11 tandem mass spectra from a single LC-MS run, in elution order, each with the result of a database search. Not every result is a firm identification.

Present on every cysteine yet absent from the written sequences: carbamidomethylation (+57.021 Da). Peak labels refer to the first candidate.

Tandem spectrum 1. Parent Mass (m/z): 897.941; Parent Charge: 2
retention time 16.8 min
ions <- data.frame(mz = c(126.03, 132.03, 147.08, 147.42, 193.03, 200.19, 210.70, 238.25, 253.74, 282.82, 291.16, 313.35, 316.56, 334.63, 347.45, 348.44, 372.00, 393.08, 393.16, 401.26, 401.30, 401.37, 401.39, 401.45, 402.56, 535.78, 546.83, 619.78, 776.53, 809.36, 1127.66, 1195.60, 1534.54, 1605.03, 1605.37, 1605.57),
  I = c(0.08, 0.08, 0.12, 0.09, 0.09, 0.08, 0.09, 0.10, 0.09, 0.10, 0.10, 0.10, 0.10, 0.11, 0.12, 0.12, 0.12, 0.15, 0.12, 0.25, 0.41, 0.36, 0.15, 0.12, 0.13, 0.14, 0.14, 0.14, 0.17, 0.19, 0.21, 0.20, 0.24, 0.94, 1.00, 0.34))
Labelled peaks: no assignments
Match: unknown
Neutral mass: 1793.867 Da

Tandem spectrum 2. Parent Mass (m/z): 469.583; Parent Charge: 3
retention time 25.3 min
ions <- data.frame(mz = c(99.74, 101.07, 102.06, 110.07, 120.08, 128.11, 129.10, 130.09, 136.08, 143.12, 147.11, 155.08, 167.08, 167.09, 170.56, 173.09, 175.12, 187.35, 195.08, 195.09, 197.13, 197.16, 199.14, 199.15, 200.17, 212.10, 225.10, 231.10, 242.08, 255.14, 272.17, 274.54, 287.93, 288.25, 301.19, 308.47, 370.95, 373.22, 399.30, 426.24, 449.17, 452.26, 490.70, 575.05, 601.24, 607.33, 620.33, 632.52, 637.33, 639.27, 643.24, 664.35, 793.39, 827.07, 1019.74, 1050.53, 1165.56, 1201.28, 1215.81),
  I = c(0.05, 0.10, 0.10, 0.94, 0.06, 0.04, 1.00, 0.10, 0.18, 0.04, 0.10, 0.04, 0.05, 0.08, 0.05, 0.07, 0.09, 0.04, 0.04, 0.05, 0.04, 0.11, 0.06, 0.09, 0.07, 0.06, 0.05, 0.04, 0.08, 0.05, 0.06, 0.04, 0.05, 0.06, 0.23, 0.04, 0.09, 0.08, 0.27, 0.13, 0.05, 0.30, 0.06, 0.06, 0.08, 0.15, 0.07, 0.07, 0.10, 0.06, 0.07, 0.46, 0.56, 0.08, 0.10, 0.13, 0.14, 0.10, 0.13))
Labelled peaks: no assignments
Match: unknown
Neutral mass: 1405.727 Da

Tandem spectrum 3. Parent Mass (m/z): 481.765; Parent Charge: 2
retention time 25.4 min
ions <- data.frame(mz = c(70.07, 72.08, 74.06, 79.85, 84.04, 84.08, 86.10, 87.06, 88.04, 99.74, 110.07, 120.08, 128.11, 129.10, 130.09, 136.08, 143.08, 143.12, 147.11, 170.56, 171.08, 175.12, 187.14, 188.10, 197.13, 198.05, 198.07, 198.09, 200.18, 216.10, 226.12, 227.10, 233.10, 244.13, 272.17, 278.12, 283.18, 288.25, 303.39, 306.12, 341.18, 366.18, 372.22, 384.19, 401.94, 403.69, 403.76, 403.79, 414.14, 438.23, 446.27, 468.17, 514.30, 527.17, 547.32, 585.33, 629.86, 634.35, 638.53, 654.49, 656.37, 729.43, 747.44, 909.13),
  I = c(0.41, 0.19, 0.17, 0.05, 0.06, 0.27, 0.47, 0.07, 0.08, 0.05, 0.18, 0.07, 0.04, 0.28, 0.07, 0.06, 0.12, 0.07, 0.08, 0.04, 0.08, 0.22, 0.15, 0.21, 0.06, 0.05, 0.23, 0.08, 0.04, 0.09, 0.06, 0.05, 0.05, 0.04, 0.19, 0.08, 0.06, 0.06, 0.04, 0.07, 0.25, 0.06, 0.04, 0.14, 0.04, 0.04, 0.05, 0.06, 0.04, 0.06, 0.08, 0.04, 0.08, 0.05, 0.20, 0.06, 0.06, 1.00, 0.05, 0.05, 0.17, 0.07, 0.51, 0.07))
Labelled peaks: 72.08 = imm(V) | 74.06 = imm(T) | 86.10 = imm(L/I) | 87.06 = a1 | 175.12 = y1 | 188.10 = a2 | 198.09 = b2-18 | 216.10 = b2 | 446.27 = y4 | 547.32 = y5 | 634.35 = y6 | 729.43 = y7-18 | 747.44 = y7
Match: NTLSTTAVR
Posterior probability: 85%
Calculated mass: 961.5193 Da
Intensity explained: 42%
Taxon: Schistosoma mansoni
Neutral mass: 961.515 Da
Order not shown by the fragments: N1-T2, T6-V8

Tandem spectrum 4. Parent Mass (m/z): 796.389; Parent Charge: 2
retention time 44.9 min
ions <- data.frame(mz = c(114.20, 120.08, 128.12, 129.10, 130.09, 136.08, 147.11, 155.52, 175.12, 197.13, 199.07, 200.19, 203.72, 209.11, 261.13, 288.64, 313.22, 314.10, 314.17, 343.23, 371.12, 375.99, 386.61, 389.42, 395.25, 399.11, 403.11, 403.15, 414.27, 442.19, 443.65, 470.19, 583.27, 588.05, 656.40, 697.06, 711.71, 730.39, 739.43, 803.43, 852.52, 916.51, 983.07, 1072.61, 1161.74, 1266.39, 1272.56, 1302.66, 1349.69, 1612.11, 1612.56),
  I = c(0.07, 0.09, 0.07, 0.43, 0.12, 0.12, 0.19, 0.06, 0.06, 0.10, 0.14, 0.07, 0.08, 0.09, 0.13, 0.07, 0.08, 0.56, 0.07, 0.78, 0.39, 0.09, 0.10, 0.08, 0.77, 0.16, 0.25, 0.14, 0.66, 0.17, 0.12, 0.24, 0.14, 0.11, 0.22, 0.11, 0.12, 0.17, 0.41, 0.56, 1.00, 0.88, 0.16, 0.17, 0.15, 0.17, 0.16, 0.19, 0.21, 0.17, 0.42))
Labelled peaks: no assignments
Match: no reliable match
Neutral mass: 1590.763 Da

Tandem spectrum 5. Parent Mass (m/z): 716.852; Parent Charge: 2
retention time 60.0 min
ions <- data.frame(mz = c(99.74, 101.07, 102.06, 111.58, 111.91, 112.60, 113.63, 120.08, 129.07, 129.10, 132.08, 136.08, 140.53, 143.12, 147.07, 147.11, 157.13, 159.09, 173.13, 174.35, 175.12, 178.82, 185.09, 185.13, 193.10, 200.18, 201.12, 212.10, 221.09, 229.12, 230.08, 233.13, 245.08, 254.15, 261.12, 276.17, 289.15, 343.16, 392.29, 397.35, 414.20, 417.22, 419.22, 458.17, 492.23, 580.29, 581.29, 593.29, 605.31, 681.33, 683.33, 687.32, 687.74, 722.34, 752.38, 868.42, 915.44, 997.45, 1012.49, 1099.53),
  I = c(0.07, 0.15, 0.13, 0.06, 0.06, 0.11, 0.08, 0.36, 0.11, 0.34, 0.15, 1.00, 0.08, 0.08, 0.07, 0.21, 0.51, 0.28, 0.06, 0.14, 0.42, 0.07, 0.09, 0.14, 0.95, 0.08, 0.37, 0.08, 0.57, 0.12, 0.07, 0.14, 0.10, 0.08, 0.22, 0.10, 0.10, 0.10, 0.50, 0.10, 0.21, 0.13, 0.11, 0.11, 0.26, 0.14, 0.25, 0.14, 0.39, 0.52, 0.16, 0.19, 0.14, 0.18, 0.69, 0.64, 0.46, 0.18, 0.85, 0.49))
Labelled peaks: no assignments
Match: unknown
Neutral mass: 1431.689 Da

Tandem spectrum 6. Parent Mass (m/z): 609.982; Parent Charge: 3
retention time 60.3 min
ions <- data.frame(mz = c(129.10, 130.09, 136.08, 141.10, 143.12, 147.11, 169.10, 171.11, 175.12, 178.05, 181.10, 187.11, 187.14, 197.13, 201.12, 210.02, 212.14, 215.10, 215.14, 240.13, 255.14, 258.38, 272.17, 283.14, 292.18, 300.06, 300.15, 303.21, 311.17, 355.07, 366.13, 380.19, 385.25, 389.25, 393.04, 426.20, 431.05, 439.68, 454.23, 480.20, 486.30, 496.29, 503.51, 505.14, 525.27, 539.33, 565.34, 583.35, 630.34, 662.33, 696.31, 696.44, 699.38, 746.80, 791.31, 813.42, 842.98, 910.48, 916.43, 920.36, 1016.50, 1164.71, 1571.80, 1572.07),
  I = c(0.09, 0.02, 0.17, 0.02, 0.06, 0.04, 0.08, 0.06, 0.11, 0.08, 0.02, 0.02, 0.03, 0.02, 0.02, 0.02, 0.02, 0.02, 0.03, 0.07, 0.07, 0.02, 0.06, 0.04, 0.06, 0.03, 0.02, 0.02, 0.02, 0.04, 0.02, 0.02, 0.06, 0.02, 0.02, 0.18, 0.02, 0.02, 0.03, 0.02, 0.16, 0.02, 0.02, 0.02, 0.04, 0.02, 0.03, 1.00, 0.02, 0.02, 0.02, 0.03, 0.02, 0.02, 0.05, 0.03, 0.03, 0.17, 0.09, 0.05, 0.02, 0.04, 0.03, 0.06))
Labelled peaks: no assignments
Match: unidentified
Neutral mass: 1826.924 Da
Some peaks fit a peptide that may have been co-isolated: VDPAAADYSDEIPTLPR, 3+, precursor 610.63. Ions: 175.12 = y1 | 215.10 = b2 | 272.17 = y2 | 385.25 = y3 | 454.23 = b5 | 486.30 = y4 | 525.27 = b6 | 583.35 = y5 | 696.44 = y6

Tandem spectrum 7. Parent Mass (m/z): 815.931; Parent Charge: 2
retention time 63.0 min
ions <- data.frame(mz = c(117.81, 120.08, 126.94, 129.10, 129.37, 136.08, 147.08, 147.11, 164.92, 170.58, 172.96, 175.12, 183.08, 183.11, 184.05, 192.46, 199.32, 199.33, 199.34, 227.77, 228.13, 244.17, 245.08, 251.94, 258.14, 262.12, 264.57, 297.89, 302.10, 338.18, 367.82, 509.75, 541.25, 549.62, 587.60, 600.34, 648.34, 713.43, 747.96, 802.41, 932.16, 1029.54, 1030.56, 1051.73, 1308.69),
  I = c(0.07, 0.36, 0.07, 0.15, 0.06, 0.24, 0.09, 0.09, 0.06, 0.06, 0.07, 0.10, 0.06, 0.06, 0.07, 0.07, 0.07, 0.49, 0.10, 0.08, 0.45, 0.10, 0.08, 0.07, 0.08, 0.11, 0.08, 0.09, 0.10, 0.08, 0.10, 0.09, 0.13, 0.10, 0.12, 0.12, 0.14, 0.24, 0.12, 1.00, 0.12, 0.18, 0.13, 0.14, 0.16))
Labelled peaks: 120.08 = imm(F) | 129.10 = y1-18 | 147.11 = y1 | 228.13 = b2 | 244.17 = y2 | 802.41 = y7 | 1029.54 = y9
Match: VQFNLNIPCSITPK
Posterior probability: 70%
Neutral mass: 1629.847 Da

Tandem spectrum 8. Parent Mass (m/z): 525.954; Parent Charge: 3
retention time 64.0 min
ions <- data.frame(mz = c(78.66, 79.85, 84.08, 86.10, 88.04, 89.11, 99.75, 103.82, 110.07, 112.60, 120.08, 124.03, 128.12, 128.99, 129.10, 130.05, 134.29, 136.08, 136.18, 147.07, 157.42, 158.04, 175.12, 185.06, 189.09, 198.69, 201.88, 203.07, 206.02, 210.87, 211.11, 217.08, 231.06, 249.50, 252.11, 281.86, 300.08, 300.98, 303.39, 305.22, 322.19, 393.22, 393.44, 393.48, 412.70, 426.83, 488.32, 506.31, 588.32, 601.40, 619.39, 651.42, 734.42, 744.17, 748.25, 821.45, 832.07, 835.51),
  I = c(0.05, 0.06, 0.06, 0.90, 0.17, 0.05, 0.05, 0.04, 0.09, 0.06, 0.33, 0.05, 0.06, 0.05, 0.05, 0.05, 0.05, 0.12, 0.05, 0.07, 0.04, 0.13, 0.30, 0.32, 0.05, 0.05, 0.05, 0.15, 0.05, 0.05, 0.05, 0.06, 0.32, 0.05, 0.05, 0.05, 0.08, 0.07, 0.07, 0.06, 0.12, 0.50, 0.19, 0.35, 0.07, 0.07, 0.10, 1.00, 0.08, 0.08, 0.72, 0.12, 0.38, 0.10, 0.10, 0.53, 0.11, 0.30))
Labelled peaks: no assignments
Match: no confident match
Neutral mass: 1574.840 Da

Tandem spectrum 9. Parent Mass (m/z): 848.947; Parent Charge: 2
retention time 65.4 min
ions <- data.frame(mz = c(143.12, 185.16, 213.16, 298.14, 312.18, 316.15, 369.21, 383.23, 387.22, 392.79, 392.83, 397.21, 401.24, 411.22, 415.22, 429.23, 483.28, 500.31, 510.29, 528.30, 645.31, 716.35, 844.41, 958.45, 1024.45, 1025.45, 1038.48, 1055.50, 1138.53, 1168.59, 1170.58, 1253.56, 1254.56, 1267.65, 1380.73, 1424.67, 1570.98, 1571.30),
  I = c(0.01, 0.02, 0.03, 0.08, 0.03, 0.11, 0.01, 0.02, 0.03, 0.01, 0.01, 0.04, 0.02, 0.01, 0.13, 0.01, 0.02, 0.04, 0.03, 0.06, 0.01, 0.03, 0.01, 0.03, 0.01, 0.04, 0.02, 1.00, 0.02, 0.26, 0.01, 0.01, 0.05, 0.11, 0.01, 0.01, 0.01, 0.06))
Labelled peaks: 298.14 = b3-18 | 316.15 = b3 | 387.22 = a4 | 397.21 = b4-18 | 411.22 = y7^2 | 415.22 = b4 | 500.31 = a5 | 510.29 = b5-18 | 528.30 = b5
Match: SLDVIFNSIGQFQTK
Posterior probability: 85%
Calculated mass: 1695.8832 Da
Intensity explained: 21%
Taxon: Schistosoma mansoni
Neutral mass: 1695.879 Da
Order not shown by the fragments: S1-D3, F6-S8, I9-K15

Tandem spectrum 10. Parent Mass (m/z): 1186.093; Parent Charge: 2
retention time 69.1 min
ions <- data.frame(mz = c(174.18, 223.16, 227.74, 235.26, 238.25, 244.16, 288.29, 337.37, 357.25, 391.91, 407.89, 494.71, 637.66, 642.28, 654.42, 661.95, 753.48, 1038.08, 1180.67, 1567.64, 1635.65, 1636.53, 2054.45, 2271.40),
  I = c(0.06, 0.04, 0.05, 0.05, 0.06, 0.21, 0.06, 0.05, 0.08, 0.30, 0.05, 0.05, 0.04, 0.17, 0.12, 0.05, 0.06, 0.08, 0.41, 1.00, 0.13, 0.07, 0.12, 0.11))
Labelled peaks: 244.16 = y2 | 357.25 = y3 | 642.28 = b6-17 | 654.42 = y6 | 753.48 = y7 | 1180.67 = y11
Match: QSVENTSTQTDPMAQVPTVLPK
Posterior probability: 60%
Neutral mass: 2370.171 Da

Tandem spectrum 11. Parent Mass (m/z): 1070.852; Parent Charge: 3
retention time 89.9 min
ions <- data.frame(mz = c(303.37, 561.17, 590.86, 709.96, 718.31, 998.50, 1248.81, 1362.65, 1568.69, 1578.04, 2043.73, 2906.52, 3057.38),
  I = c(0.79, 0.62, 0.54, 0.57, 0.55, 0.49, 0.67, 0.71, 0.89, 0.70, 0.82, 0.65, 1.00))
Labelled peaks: no assignments
Match: unassigned
Neutral mass: 3209.534 Da

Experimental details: Sample origin: Schistosoma mansoni. Dissected worm fragments were sonicated, denatured with RapiGest, reduced, alkylated and trypsin-digested; 700 ng of peptides per run were separated over a 90 min gradient on a Q Exactive HF in positive mode with Top16 DDA. Sample conditions: material: esophageal fragment of adult worm; time: adult, 45 days after mouse infection. The peptides result from digestion with trypsin. The measurements were made on Q Exactive HF.